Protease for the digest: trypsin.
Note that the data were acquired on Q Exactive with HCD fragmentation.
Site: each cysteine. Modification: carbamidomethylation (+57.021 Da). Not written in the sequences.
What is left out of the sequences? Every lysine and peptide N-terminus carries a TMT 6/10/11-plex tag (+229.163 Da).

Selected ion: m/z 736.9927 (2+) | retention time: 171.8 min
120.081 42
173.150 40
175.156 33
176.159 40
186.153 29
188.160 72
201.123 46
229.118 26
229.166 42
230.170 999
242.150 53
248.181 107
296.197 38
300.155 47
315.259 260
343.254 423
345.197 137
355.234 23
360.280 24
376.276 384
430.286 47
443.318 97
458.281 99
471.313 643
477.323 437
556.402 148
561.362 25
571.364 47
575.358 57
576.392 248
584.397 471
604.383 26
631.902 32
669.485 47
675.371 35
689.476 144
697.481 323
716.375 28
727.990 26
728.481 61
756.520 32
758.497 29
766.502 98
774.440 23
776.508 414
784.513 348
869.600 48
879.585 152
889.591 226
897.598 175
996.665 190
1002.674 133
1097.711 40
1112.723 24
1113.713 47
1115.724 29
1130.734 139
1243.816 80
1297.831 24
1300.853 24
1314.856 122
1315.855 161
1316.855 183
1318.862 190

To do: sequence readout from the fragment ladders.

Precursor (2+) at m/z 736.9927: neutral mass 1471.971 Da.

y fragments, read from the C-terminus, starting with one water and one proton (19.018):
y1 376.276: +357.258 = K(+229.16)
y2 477.323: +101.047 = T
y3 576.392: +99.069 = V
y4 689.476: +113.084 = L/I
y5 776.508: +87.032 = S
y6 889.591: +113.083 = L/I
y7 1002.674: +113.083 = L/I
y8 1130.734: +128.060 = Q
Subtracting the last y ion from MH+: 342.24 = L/I with the terminal +229.16

b ladder, starting at 1.007 for a proton, read from the N-terminus:
b1 343.254: +342.247 = L/I with the terminal +229.16
b2 471.313: +128.059 = Q
b3 584.397: +113.084 = L/I
b4 697.481: +113.084 = L/I
b5 784.513: +87.032 = S
b6 897.598: +113.085 = L/I
b7 996.665: +99.067 = V
b8 1097.711: +101.046 = T
Mass difference, last b ion to MH+ minus H2O: 357.26 = K(+229.16)

Peptide matched to the spectrum: LQLLSLVTK, computed mass 1471.974 Da. Telling L from I takes more than these masses.

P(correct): 99%
Peak assignments: int(LS) (201.12), intact tag (230.17), int(QL) (242.15), a_1 (315.26), b_1 (343.25), int(QLL) (355.23), y_1 (376.28), a_2 (443.32), b_2 (471.31), y_2 (477.32), a_3 (556.40), y_3 (576.39), b_3 (584.40), a_4 (669.49), y_4 (689.48), b_4 (697.48), precursor-H2O^2 (727.99), precursor-NH3^2 (728.48), a_5 (756.52), y_5-H2O (758.50), b_5-H2O (766.50), y_5 (776.51), b_5 (784.51), a_6 (869.60), b_6-H2O (879.59), y_6 (889.59), b_6 (897.60), b_7 (996.67), y_7 (1002.67), b_8 (1097.71), y_8-H2O (1112.72), y_8-NH3 (1113.71), y_8 (1130.73)